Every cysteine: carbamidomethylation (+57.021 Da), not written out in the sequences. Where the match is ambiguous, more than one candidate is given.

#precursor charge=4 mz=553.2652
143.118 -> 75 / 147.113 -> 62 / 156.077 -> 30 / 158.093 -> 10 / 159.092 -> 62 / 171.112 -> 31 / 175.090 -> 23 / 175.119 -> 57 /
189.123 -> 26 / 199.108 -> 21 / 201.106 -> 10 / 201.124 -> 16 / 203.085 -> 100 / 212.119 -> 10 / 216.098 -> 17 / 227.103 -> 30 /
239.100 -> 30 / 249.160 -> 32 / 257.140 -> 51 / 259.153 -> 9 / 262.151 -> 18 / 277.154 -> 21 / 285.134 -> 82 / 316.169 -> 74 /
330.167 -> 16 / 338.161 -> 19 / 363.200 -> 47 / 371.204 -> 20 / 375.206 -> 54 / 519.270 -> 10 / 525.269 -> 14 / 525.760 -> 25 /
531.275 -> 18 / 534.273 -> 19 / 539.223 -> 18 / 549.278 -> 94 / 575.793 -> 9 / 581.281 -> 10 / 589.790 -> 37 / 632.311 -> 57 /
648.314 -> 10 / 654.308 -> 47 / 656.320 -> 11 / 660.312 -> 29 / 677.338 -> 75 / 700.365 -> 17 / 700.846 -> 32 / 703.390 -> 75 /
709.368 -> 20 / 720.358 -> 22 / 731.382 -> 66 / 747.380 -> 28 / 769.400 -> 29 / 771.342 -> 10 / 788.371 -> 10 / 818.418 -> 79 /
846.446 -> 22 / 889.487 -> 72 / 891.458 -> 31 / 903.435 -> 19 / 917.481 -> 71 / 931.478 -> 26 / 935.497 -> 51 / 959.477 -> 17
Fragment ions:
- 549.278: y_4
- 285.134: b_2
- 677.338: y_5
- 159.092: immonium W
- 175.119: y_1
- 257.140: a_2
- 363.200: y_3
- 654.308: b_12++
- 589.790: b_11++
- 660.312: y_5-NH3
- 769.400: b_7
- 525.760: b_10++
- 338.161: b_3-H2O
- 903.435: y_7
- 262.151: y_2
- 330.167: y_5-H2O++
- 656.320: b_6
- 788.371: y_6-H2O
- 158.093: y_1-NH3
- 581.281: b_11-NH3++
Candidate: HFATQAIHSGQEPEQWTSR
Match confidence: 99%
Elemental formula: C96H140N30O31 | Mass error: +0.7 ppm | Matched intensity: 34% | Bonds covered: 11 of 18 | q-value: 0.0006 | Cleavage: one end was not made by the enzyme

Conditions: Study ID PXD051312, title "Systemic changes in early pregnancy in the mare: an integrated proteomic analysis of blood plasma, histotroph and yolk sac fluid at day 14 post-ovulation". Derived from Equus caballus. Proteins were subjected to digestion with trypsin. Note that fragmentation was by HCD.